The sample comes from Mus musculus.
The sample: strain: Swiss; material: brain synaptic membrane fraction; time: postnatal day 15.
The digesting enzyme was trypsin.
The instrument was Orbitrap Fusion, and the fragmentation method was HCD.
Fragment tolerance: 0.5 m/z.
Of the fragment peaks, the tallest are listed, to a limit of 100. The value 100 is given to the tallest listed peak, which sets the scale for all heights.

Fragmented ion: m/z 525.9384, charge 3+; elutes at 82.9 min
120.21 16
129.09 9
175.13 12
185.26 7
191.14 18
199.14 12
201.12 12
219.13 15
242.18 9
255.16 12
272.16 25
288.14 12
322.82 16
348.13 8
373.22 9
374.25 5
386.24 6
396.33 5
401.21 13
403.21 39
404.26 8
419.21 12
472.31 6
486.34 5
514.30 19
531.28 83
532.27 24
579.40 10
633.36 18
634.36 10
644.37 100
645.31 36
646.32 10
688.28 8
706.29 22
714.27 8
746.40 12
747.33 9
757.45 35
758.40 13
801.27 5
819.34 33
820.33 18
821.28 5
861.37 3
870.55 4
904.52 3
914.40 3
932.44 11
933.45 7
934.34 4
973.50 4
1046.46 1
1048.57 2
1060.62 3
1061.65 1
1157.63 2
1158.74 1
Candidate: FAEAPSCLIIQMPR, almost certain, 99%
Modifications: none | Formula: C70H114N18O19S2 | Species: Mus musculus | Observed mass: 1574.793 Da
Assigned peaks:
- 175.13: y1
- 191.14: a2
- 201.12: b2-H2O
- 219.13: b2
- 255.16: y2-NH3
- 272.16: y2
- 322.82: y5 2+
- 348.13: b3
- 386.24: y3-NH3
- 401.21: b4-H2O or b8-H2O 2+
- 403.21: y3
- 404.26: y3 isotope
- 419.21: b4
- 514.30: y4-NH3 or b10-H2O 2+
- 531.28: y4
- 532.27: y4 isotope
- 579.40: y10 2+
- 644.37: y5
- 645.31: y5 isotope
- 688.28: b7-H2O
- 706.29: b7
- 757.45: y6
- 758.40: y6 isotope
- 801.27: b8-H2O
- 819.34: b8
- 820.33: b8 isotope
- 870.55: y7
- 914.40: b9-H2O
- 932.44: b9
- 933.45: b9 isotope
- 973.50: y8
- 1060.62: y9
- 1061.65: y9 isotope
- 1157.63: y10
- 1158.74: y10 isotope